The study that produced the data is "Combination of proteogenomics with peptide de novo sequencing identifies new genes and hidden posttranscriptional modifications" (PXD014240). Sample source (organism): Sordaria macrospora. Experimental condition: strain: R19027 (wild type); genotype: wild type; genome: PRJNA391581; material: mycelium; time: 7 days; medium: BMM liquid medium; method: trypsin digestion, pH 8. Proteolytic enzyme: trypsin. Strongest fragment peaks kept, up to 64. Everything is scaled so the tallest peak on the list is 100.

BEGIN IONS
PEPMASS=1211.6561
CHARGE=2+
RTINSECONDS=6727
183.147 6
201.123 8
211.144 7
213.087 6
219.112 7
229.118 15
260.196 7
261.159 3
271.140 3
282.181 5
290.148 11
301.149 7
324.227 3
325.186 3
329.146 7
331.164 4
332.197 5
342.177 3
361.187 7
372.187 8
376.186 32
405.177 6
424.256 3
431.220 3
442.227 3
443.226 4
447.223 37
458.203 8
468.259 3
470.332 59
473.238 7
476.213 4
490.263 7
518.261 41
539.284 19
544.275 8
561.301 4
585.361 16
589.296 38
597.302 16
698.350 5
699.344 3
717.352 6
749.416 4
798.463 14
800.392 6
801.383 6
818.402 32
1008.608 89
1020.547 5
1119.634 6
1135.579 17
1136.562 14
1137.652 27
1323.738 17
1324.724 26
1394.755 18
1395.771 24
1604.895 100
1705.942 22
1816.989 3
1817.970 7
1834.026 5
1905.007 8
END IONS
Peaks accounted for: y(2) +LK at 260.196 | y(4) +PI at 470.332 | y(5) +D at 585.361 | y(7) +NV at 798.463 | y(9) +PI at 1008.608 | y(10) +E at 1137.652 | y(11) +W at 1323.738 | y(12) +A at 1394.755 | y(14) +PI at 1604.895 | y(15) +T at 1705.942 | y(16) +Q at 1834.026 | b(2) +DI at 229.118 | b(3) +F at 376.186 | b(4) +A at 447.223 | b(5) +A at 518.261 | b(6) +A at 589.296 | b(7) +Q at 717.352 | b(8) +T at 818.402 | y(10)-H2O at 1119.634 | y(16)-NH3 at 1816.989 | b(7)-H2O at 699.344 | b(8)-H2O at 800.392 | b(8)-NH3 at 801.383 | a(2) at 201.123 | a(5) at 490.263 | a(6) at 561.301 | internal-PI-CO at 183.147 | internal-PI at 211.144 | internal-DP at 213.087 | internal-FA at 219.112 | internal-IF at 261.159 | internal-AAQ at 271.140 | internal-PIA at 282.181 | internal-FAA at 290.148 | internal-AQT at 301.149 | internal-PIL at 324.227 | internal-PIN at 325.186 | internal-NVD at 329.146 | internal-IFA at 332.197 | internal-AAAQ at 342.177 | internal-FAAA at 361.187 | internal-AAQT at 372.187 | internal-PINV at 424.256 | internal-INVD at 442.227 | internal-PIAW at 468.259 | internal-PINVD at 539.284 | internal-PIAWE at 597.302
Best match: DIFAAAQTPIAWEPINVDPILK
Confidence: 0.99
Formula: C114H176N26O32 | Intensity explained: 83% | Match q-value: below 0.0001 | Protein match: Isocitrate dehydrogenase [NAD] subunit 2, mitochondrial (SMACR_00855, A0A8S9A8N9) | Residues: 69-90